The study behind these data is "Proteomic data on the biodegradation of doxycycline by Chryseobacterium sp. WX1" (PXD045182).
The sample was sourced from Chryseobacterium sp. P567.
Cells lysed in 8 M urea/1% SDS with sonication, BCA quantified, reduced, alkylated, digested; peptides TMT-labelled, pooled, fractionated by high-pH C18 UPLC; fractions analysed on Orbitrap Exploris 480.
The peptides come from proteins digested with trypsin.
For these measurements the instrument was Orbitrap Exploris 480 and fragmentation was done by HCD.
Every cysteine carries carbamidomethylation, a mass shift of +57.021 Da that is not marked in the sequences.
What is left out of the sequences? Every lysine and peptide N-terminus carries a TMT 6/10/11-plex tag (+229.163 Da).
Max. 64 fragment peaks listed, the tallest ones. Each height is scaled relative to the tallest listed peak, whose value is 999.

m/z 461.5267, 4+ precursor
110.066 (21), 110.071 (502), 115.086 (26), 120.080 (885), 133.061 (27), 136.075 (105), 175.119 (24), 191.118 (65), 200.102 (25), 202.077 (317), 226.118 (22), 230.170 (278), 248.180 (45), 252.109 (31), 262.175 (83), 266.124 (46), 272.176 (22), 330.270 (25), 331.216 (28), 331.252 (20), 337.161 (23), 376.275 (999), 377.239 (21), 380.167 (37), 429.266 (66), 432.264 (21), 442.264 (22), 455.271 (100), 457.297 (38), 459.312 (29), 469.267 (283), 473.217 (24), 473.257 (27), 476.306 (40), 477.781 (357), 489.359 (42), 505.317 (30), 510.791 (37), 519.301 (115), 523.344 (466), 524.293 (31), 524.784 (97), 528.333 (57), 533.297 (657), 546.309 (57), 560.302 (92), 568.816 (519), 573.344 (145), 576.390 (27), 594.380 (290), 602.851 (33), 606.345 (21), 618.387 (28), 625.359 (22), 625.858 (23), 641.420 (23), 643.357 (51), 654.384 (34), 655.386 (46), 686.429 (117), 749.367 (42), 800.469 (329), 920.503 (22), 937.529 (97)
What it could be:
1) TEIINHQAIAFK, 99%
Molecular formula: C79[13C]8H141N19[15N]2O22; Share of listed intensity explained: 75%; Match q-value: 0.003; Residues whose order the peaks leave open: E2-I3
What each peak is: [(376.28, "y_1"), (523.34, "y_2"), (262.18, "y_2 2+"), (594.38, "y_3"), (331.22, "b_1"), (573.34, "b_3"), (686.43, "b_4"), (800.47, "b_5"), (937.53, "b_6"), (469.27, "b_6 2+"), (533.30, "b_7 2+"), (568.82, "b_8 2+"), (625.36, "b_9 2+"), (920.50, "b_6-NH3"), (524.29, "b_7-H2O 2+"), (524.78, "b_7-NH3 2+"), (560.30, "b_8-NH3 2+"), (432.26, "a_2"), (200.10, "internal QA"), (252.11, "internal NH"), (266.12, "internal HQ"), (337.16, "internal HQA"), (380.17, "internal NHQ"), (110.07, "H immonium"), (120.08, "F immonium"), (230.17, "cleaved tag"), (625.86, "b_9 2+ isotope")]